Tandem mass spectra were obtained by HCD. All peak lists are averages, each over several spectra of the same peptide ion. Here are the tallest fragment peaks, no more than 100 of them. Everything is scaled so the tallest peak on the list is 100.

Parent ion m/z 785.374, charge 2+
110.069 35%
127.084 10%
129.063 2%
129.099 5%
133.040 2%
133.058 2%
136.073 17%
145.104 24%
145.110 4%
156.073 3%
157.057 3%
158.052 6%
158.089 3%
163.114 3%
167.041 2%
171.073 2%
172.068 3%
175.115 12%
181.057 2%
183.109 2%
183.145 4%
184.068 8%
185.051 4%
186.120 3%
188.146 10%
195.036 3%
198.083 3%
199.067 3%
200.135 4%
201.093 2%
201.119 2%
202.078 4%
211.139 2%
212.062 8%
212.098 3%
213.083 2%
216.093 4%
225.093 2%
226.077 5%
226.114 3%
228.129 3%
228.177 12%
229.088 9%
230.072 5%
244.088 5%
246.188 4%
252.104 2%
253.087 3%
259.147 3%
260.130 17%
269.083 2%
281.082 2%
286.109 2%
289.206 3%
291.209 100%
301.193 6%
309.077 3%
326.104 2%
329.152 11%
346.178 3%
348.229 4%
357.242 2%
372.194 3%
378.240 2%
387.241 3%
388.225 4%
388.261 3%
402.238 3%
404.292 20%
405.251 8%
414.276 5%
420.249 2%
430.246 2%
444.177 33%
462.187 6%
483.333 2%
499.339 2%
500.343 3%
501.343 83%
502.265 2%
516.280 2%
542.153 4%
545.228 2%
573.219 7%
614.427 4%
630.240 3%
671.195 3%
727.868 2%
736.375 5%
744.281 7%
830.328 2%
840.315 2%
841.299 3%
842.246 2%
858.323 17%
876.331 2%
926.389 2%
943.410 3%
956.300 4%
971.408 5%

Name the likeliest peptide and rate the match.
[+144.1021]-DS[+79.9663]DEGNNIPLK[+144.1021] (0.99)

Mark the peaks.
- 291.209: y1
- 501.343: y3
- 444.177: b3-H3PO4
- 145.104: tag ion
- 404.292: y2
- 260.130: b1
- 858.323: b7-H3PO4
- 329.152: b2-H3PO4
- 229.088: int(NN)
- 744.281: b6-H3PO4
- 573.219: b4-H3PO4
- 736.375: precursor-H3PO4^2+
- 971.408: b8-H3PO4
- 183.145: int(IP-CO)
- 956.300: b7
- 614.427: y4
- 542.153: b3
- 200.135: int(NI-CO)
- 172.068: int(GN)
- 228.129: int(NI)
- 671.195: b4
- 630.240: b5-H3PO4
- 483.333: y3-H2O
- 842.246: b6
- 211.139: int(IP)
- 286.109: int(GNN)
- 201.093: int(NN-CO)

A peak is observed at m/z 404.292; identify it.
The peak at m/z 404.292 is the ion y2, which here means the last 2 residues (LK), charge 1+.